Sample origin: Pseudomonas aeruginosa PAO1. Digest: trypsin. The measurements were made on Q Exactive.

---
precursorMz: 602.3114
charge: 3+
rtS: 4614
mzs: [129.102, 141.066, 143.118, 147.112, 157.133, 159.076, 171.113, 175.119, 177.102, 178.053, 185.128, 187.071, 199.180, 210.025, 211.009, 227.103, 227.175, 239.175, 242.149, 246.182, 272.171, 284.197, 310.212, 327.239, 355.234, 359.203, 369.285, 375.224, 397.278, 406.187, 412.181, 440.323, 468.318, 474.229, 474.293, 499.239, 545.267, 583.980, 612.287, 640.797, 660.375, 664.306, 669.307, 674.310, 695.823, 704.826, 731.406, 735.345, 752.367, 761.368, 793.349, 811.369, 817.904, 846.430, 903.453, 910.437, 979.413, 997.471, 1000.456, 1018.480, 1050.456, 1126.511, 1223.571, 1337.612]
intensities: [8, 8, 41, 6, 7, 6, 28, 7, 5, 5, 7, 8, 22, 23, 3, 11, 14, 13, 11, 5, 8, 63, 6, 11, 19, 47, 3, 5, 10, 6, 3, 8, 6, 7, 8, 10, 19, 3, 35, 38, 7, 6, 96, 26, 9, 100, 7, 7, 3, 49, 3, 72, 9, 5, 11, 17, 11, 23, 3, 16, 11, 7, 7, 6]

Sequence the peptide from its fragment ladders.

The precursor at m/z 602.3114 with charge 3+ has a neutral mass of 1803.912 Da.

y series, read from the C-terminus, beginning at water plus a proton (19.018):
y1 175.119: +156.101 = R
y2 272.171: +97.052 = P
y3 359.203: +87.032 = S
y4 474.229: +115.026 = D
y5 545.267: +71.038 = A
y6 674.310: +129.043 = E
y7 811.369: +137.059 = H
y8 910.437: +99.068 = V
y9 997.471: +87.034 = S
y10 1126.511: +129.040 = E
y11 1223.571: +97.060 = P
y? 1337.612: +114.041 = a mass that would fit N, or G + G
From the final y ion to the whole peptide (MH+): 467.31 = a stretch of undetermined residues

With a proton (1.007) as the starting point, the b ladder from the N-terminus reads:
b2 171.113: +170.106 = possibly A + V, or G + L/I
b3 284.197: +113.084 = L/I
b4 397.278: +113.081 = L/I
b5 468.318: +71.040 = A

From these steps alone: <170.106>LLA<114.041>PESVHEADSPR. L = Leu or Ile.

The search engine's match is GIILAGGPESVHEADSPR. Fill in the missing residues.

GI accounts for the 170.106 gap (calc. 170.106).
GG accounts for the 114.041 gap (calc. 114.043).
The peptide's calculated mass is 1803.912 Da.

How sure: firm, 99%
Peak annotations: y14++ (704.826) | y13++ (669.307) | y7 (811.369) | b3 (284.197) | y15++ (761.368) | y3 (359.203) | a2 (143.118) | y12++ (640.797) | y11++ (612.287) | b2 (171.113) | y6 (674.310) | y9 (997.471) | int II-CO (199.180) | int ILAG (355.234) | y5 (545.267) | y8 (910.437) | int II (227.175) | int LAG (242.149) | int PE (227.103) | b4 (397.278) | y9++ (499.239) | y14-H2O++ (695.823) | y16++ (817.904) | y2 (272.171) | int AD (187.071) | a5 (440.323) | int LA-CO (157.133) | y4 (474.229) | y1 (175.119) | y10 (1126.511) | int LA (185.128) | y11 (1223.571) | y13 (1337.612) | y7++ (406.187) | int AD-CO (159.076) | b5 (468.318) | a4 (369.285) | y15-H2O++ (752.367)